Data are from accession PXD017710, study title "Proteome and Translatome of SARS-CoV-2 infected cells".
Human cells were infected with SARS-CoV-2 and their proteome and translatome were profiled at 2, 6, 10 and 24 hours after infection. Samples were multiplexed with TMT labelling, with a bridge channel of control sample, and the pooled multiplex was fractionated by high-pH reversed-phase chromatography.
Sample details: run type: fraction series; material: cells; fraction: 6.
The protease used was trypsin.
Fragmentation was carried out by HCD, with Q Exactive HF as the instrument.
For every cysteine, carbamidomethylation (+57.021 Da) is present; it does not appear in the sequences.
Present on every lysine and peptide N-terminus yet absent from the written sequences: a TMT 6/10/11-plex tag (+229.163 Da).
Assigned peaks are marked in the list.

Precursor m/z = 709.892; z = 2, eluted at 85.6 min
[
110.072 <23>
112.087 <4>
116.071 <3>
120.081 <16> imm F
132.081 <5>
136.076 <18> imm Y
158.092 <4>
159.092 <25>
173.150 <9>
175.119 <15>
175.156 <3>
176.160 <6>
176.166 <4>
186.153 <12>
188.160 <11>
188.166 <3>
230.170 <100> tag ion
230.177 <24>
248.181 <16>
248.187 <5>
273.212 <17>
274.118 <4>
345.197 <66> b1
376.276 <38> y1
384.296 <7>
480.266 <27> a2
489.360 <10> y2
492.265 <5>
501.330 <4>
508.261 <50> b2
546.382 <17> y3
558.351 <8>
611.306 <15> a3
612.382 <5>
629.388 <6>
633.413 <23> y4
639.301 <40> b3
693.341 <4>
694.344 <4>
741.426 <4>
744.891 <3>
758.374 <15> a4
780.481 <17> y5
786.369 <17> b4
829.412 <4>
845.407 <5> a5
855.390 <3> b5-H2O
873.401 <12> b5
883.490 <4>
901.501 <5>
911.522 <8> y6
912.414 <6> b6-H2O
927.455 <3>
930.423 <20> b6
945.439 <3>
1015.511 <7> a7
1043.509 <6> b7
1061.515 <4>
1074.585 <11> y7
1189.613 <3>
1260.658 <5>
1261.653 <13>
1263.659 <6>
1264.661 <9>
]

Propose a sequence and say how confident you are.
DYMFSGLK
Confidence: 99%
Close rivals: none in contention

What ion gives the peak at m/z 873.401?
The ion b5 gives the peak at m/z 873.401; it corresponds to the first 5 residues (DYMFS), charge 1+.

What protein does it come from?
Protein XRP2 (RP2, O75695), residues 39 to 46.

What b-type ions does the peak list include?
b1, b2, b3, b4, b5, b6 and b7.

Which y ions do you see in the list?
y1, y2, y3, y4, y5, y6 and y7.